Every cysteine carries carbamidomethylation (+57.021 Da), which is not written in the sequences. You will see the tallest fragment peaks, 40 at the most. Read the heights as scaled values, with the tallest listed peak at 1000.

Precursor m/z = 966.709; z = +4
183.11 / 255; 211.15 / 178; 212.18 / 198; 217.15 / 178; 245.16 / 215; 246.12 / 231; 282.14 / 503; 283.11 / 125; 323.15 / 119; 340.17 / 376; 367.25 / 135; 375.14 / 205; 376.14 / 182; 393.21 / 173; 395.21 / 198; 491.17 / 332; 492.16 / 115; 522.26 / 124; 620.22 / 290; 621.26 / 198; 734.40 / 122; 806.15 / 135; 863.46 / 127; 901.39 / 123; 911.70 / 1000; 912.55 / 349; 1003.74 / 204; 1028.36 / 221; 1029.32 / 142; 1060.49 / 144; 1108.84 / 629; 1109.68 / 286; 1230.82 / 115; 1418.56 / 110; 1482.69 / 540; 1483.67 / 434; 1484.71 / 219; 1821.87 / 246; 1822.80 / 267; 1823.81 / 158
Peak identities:
y15²⁺	911.70
y19²⁺	1108.84
y12	1482.69
y12 iso1	1483.67
y15 iso1	1822.80
y15	1821.87
y2	246.12
b8	1028.36
b3	375.14
y17²⁺	1003.74
y3	393.21
y18²⁺	1060.49
b8 iso1	1029.32
y13²⁺	806.15
y7	863.46
y4	522.26
y6	734.40
y21²⁺ or b21-H2O²⁺	1230.82
y24²⁺	1418.56
Top hit: MNEVDFYEPFMDEPIAIPNKPYTEEELVEFVK isolated at M+1, weak, 60% / MNEVDFYEPFMDEPIAIPN[Deamidated]KPYTEEELVEFVK, very weak, 15% / MN[Deamidated]EVDFYEPFMDEPIAIPNKPYTEEELVEFVK, very weak, 10%
Source protein: Calsequestrin-2 (CASQ2, O14958)
Position in protein: 211-242

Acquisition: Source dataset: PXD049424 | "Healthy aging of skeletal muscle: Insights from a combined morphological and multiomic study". Sample species: Homo sapiens. Conditions of this sample: material: skeletal muscle biopsy; clinical group: healthy (no neuromuscular disorder); extract: whole tissue protein lysate, tryptic digest. Protein digestion was performed with trypsin. Note that the data were acquired on Orbitrap Fusion Lumos with HCD fragmentation. Fragment tolerance: 0.5 m/z.